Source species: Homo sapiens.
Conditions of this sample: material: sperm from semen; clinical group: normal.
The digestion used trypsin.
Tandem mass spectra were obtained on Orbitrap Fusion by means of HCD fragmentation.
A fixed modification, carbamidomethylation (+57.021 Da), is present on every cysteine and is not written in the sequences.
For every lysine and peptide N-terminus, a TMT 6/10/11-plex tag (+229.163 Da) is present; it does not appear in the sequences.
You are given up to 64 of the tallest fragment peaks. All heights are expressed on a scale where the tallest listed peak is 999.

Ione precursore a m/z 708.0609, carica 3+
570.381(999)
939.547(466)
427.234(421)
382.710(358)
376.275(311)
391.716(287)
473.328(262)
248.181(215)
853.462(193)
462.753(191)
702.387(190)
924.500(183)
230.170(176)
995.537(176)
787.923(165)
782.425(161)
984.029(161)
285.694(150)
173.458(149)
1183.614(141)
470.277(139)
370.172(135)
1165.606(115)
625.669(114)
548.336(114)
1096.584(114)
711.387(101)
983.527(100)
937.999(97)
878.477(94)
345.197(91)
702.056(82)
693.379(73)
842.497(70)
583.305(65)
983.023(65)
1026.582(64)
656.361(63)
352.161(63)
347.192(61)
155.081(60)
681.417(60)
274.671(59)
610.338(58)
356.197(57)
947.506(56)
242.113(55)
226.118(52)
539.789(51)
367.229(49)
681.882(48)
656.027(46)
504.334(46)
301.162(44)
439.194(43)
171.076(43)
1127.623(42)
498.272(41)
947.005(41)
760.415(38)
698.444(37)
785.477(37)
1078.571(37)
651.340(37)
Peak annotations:
376.275 y1
473.328 y2
570.381 y3
285.694 y3++
698.444 y4
785.477 y5
842.497 y6
939.547 y7
470.277 y7++
1026.582 y8
1127.623 y9
345.197 b1
610.338 b4
711.387 b5
782.425 b6
853.462 b7
924.500 b8
995.537 b9
1096.584 b10
1183.614 b11
681.417 y4-NH3
693.379 b5-H2O
1078.571 b10-H2O
1165.606 b11-H2O
702.056 precursor-H2O+++
702.387 precursor-NH3+++
155.081 internal-PG
226.118 internal-QP
242.113 internal-SPG
370.172 internal-PGSQ
230.170 whole tag
ID: DPPATAAAATSPGSQPPK
Chance of being right: 99%
Error: +6.4 ppm
Explained intensity: 58%
Cleavages seen: 15 of 17
Protein match: Mitochondrial pyruvate carrier 1-like protein (MPC1L, P0DKB6)
Species: Homo sapiens
Residues whose order the peaks leave open: P2-A4